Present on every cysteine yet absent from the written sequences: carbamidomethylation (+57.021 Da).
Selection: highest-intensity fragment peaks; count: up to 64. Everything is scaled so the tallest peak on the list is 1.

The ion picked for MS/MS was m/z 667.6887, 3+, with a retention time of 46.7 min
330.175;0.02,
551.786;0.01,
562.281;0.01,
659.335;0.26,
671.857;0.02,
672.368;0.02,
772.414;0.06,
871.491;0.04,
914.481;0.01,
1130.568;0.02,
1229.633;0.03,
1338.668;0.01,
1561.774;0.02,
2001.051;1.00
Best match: SEEEKKTAGGIVLPGSAAEK (prob. 60%); else another sequence or form (prob. 40%)
Observed mass: 2000.044 Da
Fragment assignments:
562.281: y6
659.335: y7
330.175: y7++
772.414: y8
871.491: y9
1130.568: b11
1229.633: b12
671.857: b13++
2001.051: p

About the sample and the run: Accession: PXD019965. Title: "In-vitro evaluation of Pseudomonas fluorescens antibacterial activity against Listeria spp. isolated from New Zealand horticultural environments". The sample was taken from Pseudomonas fluorescens. Conditions of this sample: material: cells; medium: BHI broth; time: 24 h growth; extract: whole-cell lysate, tryptic digest. The protease used was trypsin. Instrument: TripleTOF 6600.